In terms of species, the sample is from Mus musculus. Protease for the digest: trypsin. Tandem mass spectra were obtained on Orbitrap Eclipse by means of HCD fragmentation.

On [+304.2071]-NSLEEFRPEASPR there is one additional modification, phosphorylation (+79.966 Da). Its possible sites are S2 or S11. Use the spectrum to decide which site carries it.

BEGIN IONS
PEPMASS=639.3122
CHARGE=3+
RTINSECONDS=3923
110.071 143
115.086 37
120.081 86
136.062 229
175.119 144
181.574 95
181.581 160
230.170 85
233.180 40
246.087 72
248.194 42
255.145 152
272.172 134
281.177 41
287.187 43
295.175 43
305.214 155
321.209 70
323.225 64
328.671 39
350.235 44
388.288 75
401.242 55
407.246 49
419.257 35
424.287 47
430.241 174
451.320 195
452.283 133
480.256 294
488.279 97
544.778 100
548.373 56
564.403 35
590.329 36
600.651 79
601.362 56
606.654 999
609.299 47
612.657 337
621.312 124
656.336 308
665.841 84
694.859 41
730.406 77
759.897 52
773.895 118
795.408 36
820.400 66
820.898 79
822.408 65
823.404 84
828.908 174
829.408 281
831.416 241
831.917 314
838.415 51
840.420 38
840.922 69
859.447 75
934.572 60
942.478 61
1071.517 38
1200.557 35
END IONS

The modification resides on S2; written in full, [+304.2071]-NS[+79.9663]LEEFRPEASPR. A fit to y4 at 430.241, y8++ at 480.256 and y6 at 656.336 is obtained with S2 and not with S11.

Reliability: 99%
Peak identities: {"175.119": "y1", "272.172": "y2", "430.241": "y4", "656.336": "y6", "328.671": "y6++", "480.256": "y8++", "544.778": "y9++", "609.299": "y10++", "665.841": "y11++", "419.257": "b1", "255.145": "y2-NH3", "795.408": "y7-NH3", "942.478": "y8-NH3", "1071.517": "y9-NH3", "1200.557": "y10-NH3", "488.279": "b2-H3PO4", "601.362": "b3-H3PO4", "730.406": "b4-H3PO4", "859.447": "b5-H3PO4", "694.859": "b9-H3PO4++", "773.895": "b11-H3PO4++", "606.654": "p-H3PO4+++", "120.081": "imm(F)", "305.214": "intact tag"}